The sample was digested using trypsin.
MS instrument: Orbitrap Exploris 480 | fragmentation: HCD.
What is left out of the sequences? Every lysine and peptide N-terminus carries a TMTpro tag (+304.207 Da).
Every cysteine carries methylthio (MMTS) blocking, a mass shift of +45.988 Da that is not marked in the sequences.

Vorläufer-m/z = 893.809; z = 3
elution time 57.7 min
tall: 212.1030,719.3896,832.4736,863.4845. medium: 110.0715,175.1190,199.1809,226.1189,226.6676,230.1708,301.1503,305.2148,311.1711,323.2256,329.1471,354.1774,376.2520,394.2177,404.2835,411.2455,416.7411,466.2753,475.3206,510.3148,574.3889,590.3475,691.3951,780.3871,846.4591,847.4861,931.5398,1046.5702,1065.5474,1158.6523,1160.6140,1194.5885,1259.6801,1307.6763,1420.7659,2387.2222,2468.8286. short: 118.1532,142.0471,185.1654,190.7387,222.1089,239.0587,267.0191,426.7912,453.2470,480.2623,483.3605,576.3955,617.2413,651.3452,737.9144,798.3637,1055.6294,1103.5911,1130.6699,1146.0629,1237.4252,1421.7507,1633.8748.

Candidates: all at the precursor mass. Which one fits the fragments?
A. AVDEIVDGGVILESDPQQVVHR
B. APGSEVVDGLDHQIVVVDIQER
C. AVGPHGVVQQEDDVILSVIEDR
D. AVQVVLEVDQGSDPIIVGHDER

Option: A; peptide: AVDEIVDGGVILESDPQQVVHR.

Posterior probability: 0.99
Ion assignments: 110.0715 imm H, 175.1190 y1, 226.1189 int. PQ, 305.2148 tag ion, 329.1471 int. VDGG, 354.1774 int. PQQ, 376.2520 b1, 394.2177 y3-NH3, 411.2455 y3, 453.2470 int. PQQV, 475.3206 b2, 510.3148 y4, 590.3475 b3, 691.3951 a4, 719.3896 b4, 832.4736 b5, 846.4591 y7-NH3, 863.4845 y7, 931.5398 b6, 1046.5702 b7, 1065.5474 y9, 1103.5911 b8, 1160.6140 b9, 1194.5885 y10, 1259.6801 b10, 1307.6763 y11, 1420.7659 y12, 1633.8748 y15